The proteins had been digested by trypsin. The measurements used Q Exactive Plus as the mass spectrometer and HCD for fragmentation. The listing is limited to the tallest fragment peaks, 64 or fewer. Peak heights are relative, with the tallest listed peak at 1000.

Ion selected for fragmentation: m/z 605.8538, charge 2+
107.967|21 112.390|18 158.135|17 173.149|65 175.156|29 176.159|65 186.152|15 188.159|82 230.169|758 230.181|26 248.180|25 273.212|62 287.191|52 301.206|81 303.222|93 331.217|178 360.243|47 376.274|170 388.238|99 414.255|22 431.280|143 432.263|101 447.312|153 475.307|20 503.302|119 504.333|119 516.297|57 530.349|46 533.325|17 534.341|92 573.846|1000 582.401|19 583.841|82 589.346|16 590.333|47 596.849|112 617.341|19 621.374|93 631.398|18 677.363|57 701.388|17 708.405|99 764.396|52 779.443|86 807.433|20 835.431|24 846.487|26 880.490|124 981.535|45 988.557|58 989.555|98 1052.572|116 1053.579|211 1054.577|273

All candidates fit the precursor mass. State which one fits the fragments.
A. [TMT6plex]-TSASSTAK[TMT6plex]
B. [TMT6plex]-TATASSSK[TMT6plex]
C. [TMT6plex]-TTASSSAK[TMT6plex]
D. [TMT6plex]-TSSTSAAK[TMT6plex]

[TMT6plex]-TTASSSAK[TMT6plex], labeled C. Per candidate, the matched b and y ions number 6 for A, 6 for B, 14 for C and 6 for D.

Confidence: high
Fragment matches: tag ion 230.169; a1 303.222; b1 331.217; y1 376.274; b2-H2O 414.255; b2 432.263; y2 447.312; a3 475.307; b3 503.302; y3 534.341; b4 590.333; precursor-H2O²⁺ 596.849; y4 621.374; b5 677.363; y5 708.405; b6 764.396; y6 779.443; a7 807.433; b7 835.431; y7 880.490